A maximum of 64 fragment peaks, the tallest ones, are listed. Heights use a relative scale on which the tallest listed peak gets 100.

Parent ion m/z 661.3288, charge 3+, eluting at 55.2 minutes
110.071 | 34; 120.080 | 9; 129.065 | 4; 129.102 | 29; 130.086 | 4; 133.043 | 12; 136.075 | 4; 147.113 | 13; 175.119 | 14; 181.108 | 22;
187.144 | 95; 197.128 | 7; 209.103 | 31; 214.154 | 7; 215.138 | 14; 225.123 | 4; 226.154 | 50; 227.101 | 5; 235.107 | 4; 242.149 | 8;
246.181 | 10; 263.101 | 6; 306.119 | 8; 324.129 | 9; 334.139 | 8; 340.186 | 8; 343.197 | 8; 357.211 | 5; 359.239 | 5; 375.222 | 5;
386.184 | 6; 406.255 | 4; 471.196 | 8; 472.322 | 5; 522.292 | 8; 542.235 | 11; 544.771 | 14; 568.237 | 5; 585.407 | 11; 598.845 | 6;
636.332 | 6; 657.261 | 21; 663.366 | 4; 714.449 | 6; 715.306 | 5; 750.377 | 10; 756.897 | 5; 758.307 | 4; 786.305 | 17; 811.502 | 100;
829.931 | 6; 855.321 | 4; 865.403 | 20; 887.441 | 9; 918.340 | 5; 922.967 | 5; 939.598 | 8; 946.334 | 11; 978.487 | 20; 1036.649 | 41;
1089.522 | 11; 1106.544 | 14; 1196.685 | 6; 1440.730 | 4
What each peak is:
175.119  y1+ +R
359.239  y3+ +AI
472.322  y4+ +L
585.407  y5+ +L
714.449  y6+ +E
811.502  y7+ +P
406.255  y7++
939.598  y8+ +K
1036.649  y9+ +P
1196.685  y10+ +C[Carbamidomethyl]
598.845  y10++
663.366  y11++ +E
829.931  y14++ +FAD
887.441  y15++ +D
922.967  y16++ +A
209.103  b2+ +HA
324.129  b3+ +D
471.196  b4+ +F
542.235  b5+ +A
657.261  b6+ +D
786.305  b7+ +E
946.334  b8+ +C[Carbamidomethyl]
306.119  b3-H2O+
181.108  a2+
758.307  a7+
918.340  a8+
226.154  int(PK)
227.101  int(PE)
235.107  int(DF-CO)
263.101  int(DF)
334.139  int(ADF)
340.186  int(PEL)
386.184  int(C[Carbamidomethyl]PK)
110.071  Imm-H
120.080  Imm-F
133.043  Imm-C(cam)
Top candidate: HADFADEC[Carbamidomethyl]PKPELLAIR
Assignment confidence: very high, 99%
Mods: carbamidomethylation on C8 | Formula: C87H136N24O27S | Theoretical neutral mass: 1980.9727 Da | Bond coverage: 15 of 16 | Measured neutral mass: 1980.965 Da

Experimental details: Biological source: Homo sapiens. Conditions of this sample: clinical group: histologically normal; time: adult; material: B cells; extract: basic reversed-phase peptide fractionation; method: basic reversed-phase fractionation, LTQ Orbitrap Elite; fraction: 07. Ions fragmented via HCD.